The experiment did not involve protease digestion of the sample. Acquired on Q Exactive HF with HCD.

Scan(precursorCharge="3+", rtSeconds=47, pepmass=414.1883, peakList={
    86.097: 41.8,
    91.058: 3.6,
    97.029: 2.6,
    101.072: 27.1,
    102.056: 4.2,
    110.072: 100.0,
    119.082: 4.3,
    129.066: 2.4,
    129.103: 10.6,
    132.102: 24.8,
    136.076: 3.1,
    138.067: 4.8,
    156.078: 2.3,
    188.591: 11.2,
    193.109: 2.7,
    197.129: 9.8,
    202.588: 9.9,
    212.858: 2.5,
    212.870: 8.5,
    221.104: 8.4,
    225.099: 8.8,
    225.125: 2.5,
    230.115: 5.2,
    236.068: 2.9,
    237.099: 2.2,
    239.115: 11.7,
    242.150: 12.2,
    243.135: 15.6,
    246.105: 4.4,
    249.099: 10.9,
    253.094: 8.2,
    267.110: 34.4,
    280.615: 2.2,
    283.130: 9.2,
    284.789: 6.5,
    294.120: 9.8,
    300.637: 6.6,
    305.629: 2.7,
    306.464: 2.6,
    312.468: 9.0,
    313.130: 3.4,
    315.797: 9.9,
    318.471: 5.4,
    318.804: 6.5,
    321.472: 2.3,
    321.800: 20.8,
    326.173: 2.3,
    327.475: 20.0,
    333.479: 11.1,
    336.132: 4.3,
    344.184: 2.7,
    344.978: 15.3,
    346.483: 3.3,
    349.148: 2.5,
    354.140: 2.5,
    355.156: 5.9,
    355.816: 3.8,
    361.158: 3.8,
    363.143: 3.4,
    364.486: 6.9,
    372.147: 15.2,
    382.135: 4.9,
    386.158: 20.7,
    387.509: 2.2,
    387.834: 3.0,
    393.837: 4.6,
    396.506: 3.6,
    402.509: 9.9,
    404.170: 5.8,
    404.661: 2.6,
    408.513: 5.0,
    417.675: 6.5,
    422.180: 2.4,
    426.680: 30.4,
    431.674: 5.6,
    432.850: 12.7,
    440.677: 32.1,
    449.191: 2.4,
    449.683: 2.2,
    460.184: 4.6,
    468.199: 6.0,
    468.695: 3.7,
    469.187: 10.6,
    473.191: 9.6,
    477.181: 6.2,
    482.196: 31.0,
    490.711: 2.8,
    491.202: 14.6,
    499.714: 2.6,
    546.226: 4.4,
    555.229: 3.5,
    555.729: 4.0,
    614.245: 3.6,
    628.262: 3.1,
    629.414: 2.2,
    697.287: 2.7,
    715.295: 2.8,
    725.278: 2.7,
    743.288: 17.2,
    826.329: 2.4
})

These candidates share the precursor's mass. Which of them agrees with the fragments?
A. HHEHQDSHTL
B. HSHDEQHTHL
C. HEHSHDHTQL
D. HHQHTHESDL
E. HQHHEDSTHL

Candidate C.

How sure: 99%
Fragment annotation: L/I immonium at 86.097; Q immonium at 101.072; E immonium at 102.056; H immonium at 110.072; y1 at 132.102; b3++ at 202.588; internal-HS at 225.099; internal-TQ at 230.115; b4-H2O++ at 237.099; a2 at 239.115; y2-H2O at 242.150; y2-NH3 at 243.135; b4++ at 246.105; b2-H2O at 249.099; internal-HD at 253.094; b2 at 267.110; b5-H2O++ at 305.629; internal-EHS-H2O at 336.132; y3-NH3 at 344.184; internal-EHS at 354.140; b6-H2O++ at 363.143; b6++ at 372.147; b3-H2O at 386.158; b3 at 404.170; p-NH3+++ at 408.513; b7-H2O++ at 431.674; b7++ at 440.677; b4-H2O at 473.191; b8-H2O++ at 482.196; b4 at 491.202; b9-H2O++ at 546.226; b9++ at 555.229; b9++ isotope at 555.729; b5 at 628.262; a6 at 715.295; b6-H2O at 725.278; b6 at 743.288